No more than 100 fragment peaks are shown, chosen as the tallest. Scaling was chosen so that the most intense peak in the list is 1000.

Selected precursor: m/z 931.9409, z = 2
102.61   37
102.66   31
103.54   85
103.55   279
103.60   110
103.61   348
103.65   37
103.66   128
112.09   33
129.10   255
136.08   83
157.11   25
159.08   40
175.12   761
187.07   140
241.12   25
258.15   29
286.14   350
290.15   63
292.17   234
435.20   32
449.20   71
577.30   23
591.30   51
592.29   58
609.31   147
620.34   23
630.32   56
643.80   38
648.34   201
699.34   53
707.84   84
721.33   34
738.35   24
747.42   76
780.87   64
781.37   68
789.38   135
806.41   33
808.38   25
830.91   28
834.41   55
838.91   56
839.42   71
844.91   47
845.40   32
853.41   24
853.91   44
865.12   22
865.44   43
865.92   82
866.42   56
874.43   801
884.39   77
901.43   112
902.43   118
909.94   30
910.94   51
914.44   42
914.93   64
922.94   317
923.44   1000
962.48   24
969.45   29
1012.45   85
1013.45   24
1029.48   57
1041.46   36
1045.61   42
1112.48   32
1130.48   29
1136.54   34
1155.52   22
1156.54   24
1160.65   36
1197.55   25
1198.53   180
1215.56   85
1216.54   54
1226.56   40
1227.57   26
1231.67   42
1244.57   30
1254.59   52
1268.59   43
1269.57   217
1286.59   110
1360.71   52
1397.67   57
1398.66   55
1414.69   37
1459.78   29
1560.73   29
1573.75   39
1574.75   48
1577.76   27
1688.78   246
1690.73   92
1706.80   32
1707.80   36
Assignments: 112.09 [immonium R-17], 136.08 [immonium Y], 157.11 [y1-18], 159.08 [a2], 175.12 [y1], 187.07 [b2], 258.15 [a3], 286.14 [b3], 290.15 [y2], 292.17 [internal-YK], 435.20 [internal-YRD], 449.20 [b4], 577.30 [b5], 591.30 [y4-18], 592.29 [y4-17], 609.31 [y4], 620.34 [a6], 630.32 [b6-18], 643.80 [y9^2], 648.34 [b6], 699.34 [y10-17^2], 707.84 [y10^2], 721.33 [y5-17], 738.35 [y5], 780.87 [y11-17^2], 781.37 [y11-17^2 13C], 789.38 [y11^2], 834.41 [b7], 838.91 [y12^2], 865.44 [y13-18^2], 865.92 [y13-17^2], 874.43 [y13^2], 884.39 [y6-17], 901.43 [y6], 902.43 [y6 13C], 922.94 [precursor-18^2], 923.44 [precursor-17^2], 962.48 [b8], 1012.45 [y7-17], 1029.48 [y7], 1197.55 [y8-18], 1198.53 [y8-17], 1215.56 [y8], 1254.59 [b10], 1268.59 [y9-18], 1269.57 [y9-17], 1286.59 [y9], 1397.67 [y10-17], 1414.69 [y10], 1560.73 [y11-17], 1573.75 [b12], 1574.75 [b12 13C], 1577.76 [y11], 1688.78 [b13]
Putative peptide: DAVYKAWQYEYRDR
Match confidence: strong, 90%
Close rivals: none
Modified residues: none
Formula: C85H119N23O25
Calculated mass: 1861.8747 Da
Share of listed intensity explained: 71%
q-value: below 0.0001
Protein: Large ribosomal subunit protein bL20 (rplT, B2ULJ1)
Position in protein: 37-50
Taxon: Akkermansia muciniphila
Measured neutral mass: 1861.867 Da
Order not shown by the fragments: Y11-R12

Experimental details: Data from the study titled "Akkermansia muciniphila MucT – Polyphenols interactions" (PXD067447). Source species: Akkermansia muciniphila ATCC BAA-835. Proteolytic enzyme: trypsin. The spectra come from Orbitrap Exploris 480, and fragmentation was by HCD.